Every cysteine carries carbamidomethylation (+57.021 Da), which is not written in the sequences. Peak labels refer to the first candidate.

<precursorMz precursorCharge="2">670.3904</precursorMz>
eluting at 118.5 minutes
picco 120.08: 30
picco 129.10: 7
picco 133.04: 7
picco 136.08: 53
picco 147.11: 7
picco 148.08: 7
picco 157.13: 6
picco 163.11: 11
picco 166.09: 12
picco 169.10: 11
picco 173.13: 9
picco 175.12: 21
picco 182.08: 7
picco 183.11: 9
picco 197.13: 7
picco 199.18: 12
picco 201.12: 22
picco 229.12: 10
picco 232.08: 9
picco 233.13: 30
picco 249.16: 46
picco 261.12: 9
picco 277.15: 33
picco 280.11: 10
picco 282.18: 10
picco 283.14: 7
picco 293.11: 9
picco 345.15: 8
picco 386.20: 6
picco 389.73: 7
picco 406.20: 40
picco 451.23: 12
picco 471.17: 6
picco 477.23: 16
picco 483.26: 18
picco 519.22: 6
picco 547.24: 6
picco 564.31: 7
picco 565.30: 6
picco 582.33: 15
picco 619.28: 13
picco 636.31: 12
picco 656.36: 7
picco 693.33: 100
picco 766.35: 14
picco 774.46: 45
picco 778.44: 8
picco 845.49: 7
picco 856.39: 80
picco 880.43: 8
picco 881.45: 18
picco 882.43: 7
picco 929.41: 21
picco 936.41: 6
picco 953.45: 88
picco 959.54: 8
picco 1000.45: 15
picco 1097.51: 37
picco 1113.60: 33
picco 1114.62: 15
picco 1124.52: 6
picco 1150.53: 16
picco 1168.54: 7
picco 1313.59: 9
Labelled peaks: y1 +R (175.12); y3 +FE (451.23); y4 +I (564.31); y6 +PL (774.46); y7 +A (845.49); y8 +N (959.54); y10 +GP (1113.60); a2 (199.18); Imm-F (120.08)
Suggested sequence: LIGPNAPLIFER
Confidence: strong, 95%
Molecular formula: C63H102N16O16; Monoisotopic mass: 1338.7660 Da; Backbone bonds with an ion: 7 of 11; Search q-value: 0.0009; Source protein: Hydroxymethylglutaryl-CoA synthase, cytoplasmic (HMGCS1, Q01581); Precursor neutral mass: 1338.766 Da; Order taken from the database: G3-P4, P7-L8, F10-E11

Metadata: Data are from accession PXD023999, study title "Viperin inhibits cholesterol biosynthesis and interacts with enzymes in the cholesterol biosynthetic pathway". The sample was taken from Homo sapiens. The study asks how the antiviral protein viperin affects cholesterol biosynthesis and which proteins it binds. FLAG-tagged viperin or empty vector was expressed in HEK293T cells, and anti-FLAG immunoprecipitates were analysed by label-free proteomics in triplicate to define the viperin interactome. Recorded for this sample: strain: HEK293T; material: cells; genotype: 3x-FLAG-viperin overexpression; treatment: anti-FLAG pull-down; extract: anti-FLAG immunoprecipitation. The peptides come from proteins digested with trypsin. Fragmentation: HCD; instrument: Orbitrap Fusion.